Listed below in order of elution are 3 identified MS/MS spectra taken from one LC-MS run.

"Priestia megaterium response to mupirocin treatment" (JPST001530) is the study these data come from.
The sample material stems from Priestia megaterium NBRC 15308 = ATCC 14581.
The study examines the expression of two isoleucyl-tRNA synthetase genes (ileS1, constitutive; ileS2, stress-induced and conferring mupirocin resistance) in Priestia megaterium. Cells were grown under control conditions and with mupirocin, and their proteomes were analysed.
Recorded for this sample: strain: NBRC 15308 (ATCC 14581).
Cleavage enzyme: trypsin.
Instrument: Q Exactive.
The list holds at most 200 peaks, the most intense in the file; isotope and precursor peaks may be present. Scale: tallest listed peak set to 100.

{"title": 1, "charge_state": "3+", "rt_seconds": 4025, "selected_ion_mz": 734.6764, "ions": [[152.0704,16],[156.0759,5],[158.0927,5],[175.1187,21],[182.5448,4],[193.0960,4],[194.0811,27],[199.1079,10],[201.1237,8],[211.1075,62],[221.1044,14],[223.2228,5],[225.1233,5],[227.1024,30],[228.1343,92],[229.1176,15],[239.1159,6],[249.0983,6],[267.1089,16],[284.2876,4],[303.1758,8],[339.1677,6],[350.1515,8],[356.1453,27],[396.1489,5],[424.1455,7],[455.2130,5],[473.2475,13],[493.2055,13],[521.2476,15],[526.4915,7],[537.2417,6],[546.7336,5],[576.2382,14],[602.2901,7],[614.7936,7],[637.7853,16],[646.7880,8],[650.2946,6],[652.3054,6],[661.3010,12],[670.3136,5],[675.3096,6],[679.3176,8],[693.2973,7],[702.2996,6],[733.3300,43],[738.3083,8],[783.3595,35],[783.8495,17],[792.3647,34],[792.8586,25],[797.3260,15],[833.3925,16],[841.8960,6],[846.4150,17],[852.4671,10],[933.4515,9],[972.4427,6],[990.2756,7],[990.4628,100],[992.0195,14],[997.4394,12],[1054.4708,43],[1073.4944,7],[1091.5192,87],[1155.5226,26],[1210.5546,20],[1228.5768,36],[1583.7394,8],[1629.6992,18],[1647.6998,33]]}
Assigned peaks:
- y1, 175.1187
- y3, 303.1758
- y5, 521.2476
- y6, 650.2946
- y7, 797.3260
- y9, 997.4394
- y10, 1054.4708
- y11, 1155.5226
- y12²⁺, 646.7880
- y15, 1647.6998
- b2, 228.1343
- y1-NH3, 158.0927
- y7-CH4SO, 733.3300
- y8-CH4SO, 846.4150
- y10-CH4SO, 990.4628
- y11-CH4SO, 1091.5192
- y12-CH4SO, 1228.5768
- y12-CH4SO²⁺, 614.7936
- y12-H2O²⁺, 637.7853
- y13-H2O²⁺, 702.2996
- y15-H2O, 1629.6992
- b2-NH3, 211.1075
- PEE internal, 356.1453
- EEH internal, 396.1489
- VPEE internal, 455.2130
- PEEH internal, 493.2055
Possible peptides:
  VQIDVPEEHTGSIM[Oxidation]ESMGAR | very high
PTMs: oxidation on M14
Precursor mass error: -0.9 ppm

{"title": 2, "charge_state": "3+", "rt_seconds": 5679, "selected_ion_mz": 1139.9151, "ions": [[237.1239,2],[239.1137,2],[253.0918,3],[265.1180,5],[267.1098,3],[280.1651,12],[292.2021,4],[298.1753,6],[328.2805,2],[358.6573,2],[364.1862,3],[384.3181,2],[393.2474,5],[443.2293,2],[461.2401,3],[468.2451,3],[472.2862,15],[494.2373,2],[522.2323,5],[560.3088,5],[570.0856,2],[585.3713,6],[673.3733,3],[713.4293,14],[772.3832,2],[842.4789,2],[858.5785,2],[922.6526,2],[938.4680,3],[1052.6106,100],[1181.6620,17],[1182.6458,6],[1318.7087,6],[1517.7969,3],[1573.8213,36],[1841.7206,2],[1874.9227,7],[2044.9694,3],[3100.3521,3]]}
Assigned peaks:
- y4, 472.2862
- y5, 585.3713
- y6, 713.4293
- y7, 842.4789
- y9, 1052.6106
- y10, 1181.6620
- y11, 1318.7087
- y14, 1573.8213
- y17, 1874.9227
- b3-H2O, 292.2021
- b4-H2O, 393.2474
- TY-CO internal, 237.1239
- TH internal, 239.1137
- HD internal, 253.0918
- TY internal, 265.1180
- HE internal, 267.1098
- PVT-H2O internal, 280.1651
- PVT internal, 298.1753
- VTY internal, 364.1862
- PVTY internal, 461.2401
- PIEQ internal, 468.2451
- PVTYV internal, 560.3088
Possible peptides:
  LPVTYVFTHDSIAVGEDGPTHEPIEQLPSLR | high
PTMs: none
Precursor mass error: -0.5 ppm

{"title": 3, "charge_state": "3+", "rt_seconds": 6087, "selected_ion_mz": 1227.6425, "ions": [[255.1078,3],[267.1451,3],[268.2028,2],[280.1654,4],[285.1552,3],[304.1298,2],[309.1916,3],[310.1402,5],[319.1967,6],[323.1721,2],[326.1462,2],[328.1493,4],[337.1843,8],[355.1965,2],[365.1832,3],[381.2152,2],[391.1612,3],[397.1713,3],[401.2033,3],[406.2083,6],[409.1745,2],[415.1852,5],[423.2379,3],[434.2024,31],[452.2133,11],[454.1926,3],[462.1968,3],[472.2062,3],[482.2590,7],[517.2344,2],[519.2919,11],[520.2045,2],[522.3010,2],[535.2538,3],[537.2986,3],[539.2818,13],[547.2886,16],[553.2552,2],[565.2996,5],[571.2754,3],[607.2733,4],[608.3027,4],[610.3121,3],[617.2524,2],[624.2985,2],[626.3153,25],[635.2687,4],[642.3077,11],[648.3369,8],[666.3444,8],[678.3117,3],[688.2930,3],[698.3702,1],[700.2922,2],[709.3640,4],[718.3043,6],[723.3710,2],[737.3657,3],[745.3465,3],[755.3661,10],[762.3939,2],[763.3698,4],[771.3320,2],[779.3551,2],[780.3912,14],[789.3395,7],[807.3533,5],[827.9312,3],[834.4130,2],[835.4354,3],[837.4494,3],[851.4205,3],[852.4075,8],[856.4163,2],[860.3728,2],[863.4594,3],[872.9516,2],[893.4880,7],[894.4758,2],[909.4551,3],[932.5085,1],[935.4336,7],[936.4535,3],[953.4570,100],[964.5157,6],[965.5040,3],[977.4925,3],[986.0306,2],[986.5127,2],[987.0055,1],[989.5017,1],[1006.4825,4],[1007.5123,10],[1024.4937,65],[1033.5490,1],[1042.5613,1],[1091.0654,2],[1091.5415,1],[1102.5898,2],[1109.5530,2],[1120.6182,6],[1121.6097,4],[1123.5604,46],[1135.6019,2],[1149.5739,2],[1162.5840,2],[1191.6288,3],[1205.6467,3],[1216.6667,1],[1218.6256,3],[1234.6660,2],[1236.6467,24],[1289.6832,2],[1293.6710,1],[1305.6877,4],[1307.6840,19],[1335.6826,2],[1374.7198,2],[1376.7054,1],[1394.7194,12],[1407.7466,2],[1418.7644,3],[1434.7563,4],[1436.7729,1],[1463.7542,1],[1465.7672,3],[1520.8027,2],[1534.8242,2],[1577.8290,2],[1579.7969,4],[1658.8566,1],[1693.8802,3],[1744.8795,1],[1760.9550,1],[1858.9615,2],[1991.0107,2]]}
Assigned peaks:
- y3, 319.1967
- y4, 482.2590
- y5, 539.2818
- y6, 626.3153
- y9, 953.4570
- y10, 1024.4937
- y11, 1123.5604
- y12, 1236.6467
- y13, 1307.6840
- y14, 1394.7194
- y15, 1465.7672
- y16, 1579.7969
- b3, 285.1552
- y6-H2O, 608.3027
- y10-H2O, 1006.4825
- y12-H2O, 1218.6256
- y12-NH3²⁺, 610.3121
- y13-H2O, 1289.6832
- y14-H2O, 1376.7054
- y24-NH3²⁺, 1205.6467
- b3-H2O, 267.1451
- b4-NH3, 365.1832
- b5-NH3, 452.2133
- b6-NH3, 565.2996
- b7-NH3, 666.3444
- b8-H2O, 780.3912
- b9-H2O, 851.4205
- b9-NH3, 852.4075
- b10-H2O, 964.5157
- b10-NH3, 965.5040
- b14-H2O, 1335.6826
- b15-H2O, 1434.7563
- b18-NH3, 1744.8795
- b18-NH3²⁺, 872.9516
- b20-NH3²⁺, 986.5127
- b21-H2O²⁺, 1042.5613
- b23-NH3²⁺, 1135.6019
- PTE-H2O internal, 310.1402
- PTE internal, 328.1493
- GPSI internal, 355.1965
- ITDA internal, 401.2033
- SGYT internal, 409.1745
- PTES internal, 415.1852
- SVVH internal, 423.2379
- PTESG internal, 472.2062
- PTESGY internal, 635.2687
- b20-NH3²⁺ iso1, 987.0055
Possible peptides:
  QVGPSITDAIGQSVVHTALNLNASAIVAPTESGYTAK | high
PTMs: none
Precursor mass error: -0.0 ppm